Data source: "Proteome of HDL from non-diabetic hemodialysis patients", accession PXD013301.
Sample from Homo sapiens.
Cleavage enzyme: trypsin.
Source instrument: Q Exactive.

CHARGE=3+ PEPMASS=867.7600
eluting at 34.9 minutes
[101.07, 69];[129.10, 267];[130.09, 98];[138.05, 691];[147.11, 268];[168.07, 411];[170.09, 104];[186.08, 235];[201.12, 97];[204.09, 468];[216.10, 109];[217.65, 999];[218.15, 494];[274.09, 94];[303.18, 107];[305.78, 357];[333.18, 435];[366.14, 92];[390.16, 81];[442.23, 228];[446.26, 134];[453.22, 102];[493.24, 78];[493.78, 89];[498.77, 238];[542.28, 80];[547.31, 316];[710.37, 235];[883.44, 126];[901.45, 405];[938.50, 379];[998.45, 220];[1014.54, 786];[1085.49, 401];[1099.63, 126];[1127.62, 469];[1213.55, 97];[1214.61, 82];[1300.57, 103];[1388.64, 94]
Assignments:
m/z 101.07: Q immonium
m/z 129.10: y1-H2O
m/z 130.09: y1-NH3
m/z 147.11: y1
m/z 201.12: y2-NH3
m/z 216.10: internal SQ
m/z 218.15: y2
m/z 333.18: y3
m/z 390.16: internal SSSQ
m/z 442.23: b8-H2O^2
m/z 446.26: y4
m/z 498.77: b9-H2O^2
m/z 547.31: y5
m/z 710.37: y6
m/z 883.44: b8-H2O
m/z 901.45: b8
m/z 1014.54: b9
m/z 1085.49: y9
m/z 1099.63: a10
m/z 1127.62: b10
m/z 1213.55: y10
Proposed sequence: [+57.0215]-GMTRPLSTLISSSQSC[+57.0215]QYTLDAK
Confidence: 0.55
Precursor neutral mass: 2600.258 Da